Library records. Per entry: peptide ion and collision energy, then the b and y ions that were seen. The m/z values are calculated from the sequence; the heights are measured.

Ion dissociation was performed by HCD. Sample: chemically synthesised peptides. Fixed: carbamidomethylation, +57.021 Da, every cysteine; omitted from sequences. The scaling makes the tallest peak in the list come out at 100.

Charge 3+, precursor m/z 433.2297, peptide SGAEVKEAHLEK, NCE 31
[
605.825[100] (y11(2+))
577.314[78] (y10(2+))
145.061[60] (b2)
726.378[49] (y6)
147.113[48] (y1)
477.274[41] (y8(2+))
216.098[36] (b3)
541.796[32] (y9(2+))
427.740[29] (y7(2+))
854.473[28] (y7)
389.239[22] (y3)
597.336[22] (y5)
455.225[18] (b9(2+))
299.171[18] (y5(2+))
276.155[17] (y2)
576.288[16] (b11(2+))
345.140[12] (b4)
263.653[7] (y4(2+))
]

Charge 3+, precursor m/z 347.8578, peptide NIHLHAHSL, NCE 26
[
110.071[100] (imm H)
132.102[61] (y1)
407.720[43] (y7(2+))
219.134[35] (y2)
564.289[23] (y5)
677.373[21] (y6)
464.262[18] (y8(2+))
356.193[18] (y3)
427.230[17] (y4)
339.190[7] (y6(2+))
308.172[6] (b5(2+))
]

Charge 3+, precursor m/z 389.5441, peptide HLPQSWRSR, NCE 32
[
458.741[100] (y7(2+))
251.150[25] (b2)
515.283[20] (y8(2+))
175.119[10] (y1)
410.215[5] (y6(2+))
262.151[4] (y2)
691.363[4] (y5)
819.422[3] (y6)
346.185[2] (y5(2+))
302.669[1] (y4(2+))
604.331[1] (y4)
418.252[1] (y3)
476.262[1] (b4)
]

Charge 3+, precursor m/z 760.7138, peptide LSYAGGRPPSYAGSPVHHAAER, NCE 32
[
958.977[100] (y19(2+))
923.459[88] (y18(2+))
1084.025[80] (y21(2+))
1040.509[76] (y20(2+))
583.295[56] (y5)
458.741[47] (y8(2+))
916.475[43] (y8)
720.354[39] (y6)
1149.569[31] (b11)
360.680[29] (y6(2+))
201.123[27] (b2)
788.387[24] (y15(2+))
175.119[22] (y1)
1060.528[21] (y10)
1364.659[19] (b14)
446.236[18] (y4)
1131.565[16] (y11)
575.288[14] (b11(2+))
1560.781[8] (b16)
502.257[8] (y9(2+))
894.948[8] (y17(2+))
917.953[6] (b18(2+))
1053.511[6] (b21(2+))
953.471[5] (b19(2+))
705.368[5] (b7)
530.768[5] (y10(2+))
]

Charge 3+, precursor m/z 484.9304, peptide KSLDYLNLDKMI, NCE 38
[
607.309[100] (b5)
444.245[87] (b4)
132.102[59] (y1)
506.264[36] (y4)
329.218[30] (b3)
391.237[29] (y3)
733.391[17] (y6)
720.393[17] (b6)
263.142[15] (y2)
216.134[15] (b2)
367.199[12] (y6(2+))
619.348[8] (y5)
]

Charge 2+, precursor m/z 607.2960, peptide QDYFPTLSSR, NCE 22
[
660.367[100] (y6)
407.156[19] (b3)
807.436[17] (y7)
330.687[16] (y6(2+))
244.093[15] (b2)
970.499[13] (y8)
554.225[11] (b4)
349.183[9] (y3)
404.222[6] (y7(2+))
563.315[5] (y5)
462.267[3] (y4)
1085.526[2] (y9)
262.151[2] (y2)
485.753[1] (y8(2+))
865.409[1] (b7)
175.119[1] (y1)
651.277[1] (b5)
543.267[1] (y9(2+))
752.325[1] (b6)
]

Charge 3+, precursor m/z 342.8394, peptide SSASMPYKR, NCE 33
[
563.330[100] (y4)
175.119[84] (y1)
282.169[26] (y4(2+))
466.277[19] (y3)
781.403[17] (y6)
303.214[16] (y2)
694.370[14] (y5)
246.108[9] (b3)
175.071[9] (b2)
347.689[5] (y5(2+))
]

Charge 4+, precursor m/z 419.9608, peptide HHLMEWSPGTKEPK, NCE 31
[
275.125[100] (b2)
388.209[90] (b3)
244.166[70] (y2)
378.716[50] (y7(2+))
756.425[49] (y7)
147.113[42] (y1)
422.232[29] (y8(2+))
648.292[29] (b5)
519.250[27] (b4)
659.372[23] (y6)
843.457[19] (y8)
324.650[11] (b5(2+))
602.351[9] (y5)
501.303[8] (y4)
515.272[7] (y9(2+))
461.205[7] (b7(2+))
579.793[6] (y10(2+))
251.155[6] (y4(2+))
645.313[4] (y11(2+))
417.689[4] (b6(2+))
187.108[4] (y3(2+))
834.372[4] (b6)
194.608[3] (b3(2+))
921.404[3] (b7)
717.335[3] (b12(2+))
138.066[3] (b2(2+))
373.208[3] (y3)
1029.536[3] (y9)
652.814[3] (b11(2+))
330.190[2] (y6(2+))
468.239[2] (y12(3+))
260.128[2] (b4(2+))
]

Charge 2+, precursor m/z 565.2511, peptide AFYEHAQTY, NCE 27
[
911.389[100] (y7)
182.081[85] (y1)
847.373[71] (b7)
283.129[71] (y2)
219.113[51] (b2)
948.421[36] (b8)
719.315[32] (b6)
648.278[20] (b5)
748.326[18] (y6)
619.283[15] (y5)
474.714[7] (b8(2+))
1058.458[7] (y8)
382.176[4] (b3)
424.190[4] (b7(2+))
411.187[3] (y3)
]

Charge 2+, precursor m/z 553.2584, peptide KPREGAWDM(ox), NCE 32
[
166.053[100] (y1)
825.437[23] (b7)
940.464[15] (b8)
470.735[15] (b8(2+))
281.080[13] (y2)
977.415[12] (y8)
413.222[7] (b7(2+))
639.357[7] (b6)
511.299[4] (b4)
568.320[2] (b5)
382.256[2] (b3)
226.155[1] (b2)
467.159[1] (y3)
880.362[1] (y7)
489.211[1] (y8(2+))
320.182[1] (b6(2+))
]

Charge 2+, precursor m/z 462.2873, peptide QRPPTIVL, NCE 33
[
693.404[100] (b6)
580.320[49] (b5)
231.170[23] (y2)
792.473[22] (b7)
132.102[21] (y1)
285.167[13] (b2)
290.664[4] (b5(2+))
639.408[3] (y6)
347.206[3] (b6(2+))
396.740[2] (b7(2+))
398.258[1] (y7(2+))
240.140[1] (b4(2+))
382.220[1] (b3)
795.509[1] (y7)
]

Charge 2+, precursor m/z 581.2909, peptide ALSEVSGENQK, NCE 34
[
662.310[100] (y6)
977.453[66] (y9)
761.379[53] (y7)
185.128[48] (b2)
575.278[35] (y5)
389.214[24] (y3)
890.421[20] (y8)
272.160[14] (b3)
275.171[8] (y2)
518.257[7] (y4)
401.203[7] (b4)
147.113[5] (y1)
381.193[1] (y7(2+))
331.659[1] (y6(2+))
]

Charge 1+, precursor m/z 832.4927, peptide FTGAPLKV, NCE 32
[
456.318[100] (y4)
246.181[80] (y2)
306.145[20] (b3)
377.182[19] (b4)
359.265[13] (y3)
474.235[11] (b5)
587.319[11] (b6)
584.377[11] (y6)
249.123[7] (b2)
527.355[7] (y5)
715.414[6] (b7)
685.424[6] (y7)
]

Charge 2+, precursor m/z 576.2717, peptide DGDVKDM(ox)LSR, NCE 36
[
288.083[100] (b3)
637.297[50] (y5)
765.392[38] (y6)
383.200[32] (y6(2+))
432.734[31] (y7(2+))
173.056[18] (b2)
522.270[18] (y4)
175.119[16] (y1)
262.151[11] (y2)
375.235[10] (y3)
518.758[10] (y9(2+))
630.273[6] (b6)
490.247[5] (y8(2+))
864.461[5] (y7)
387.151[4] (b4)
]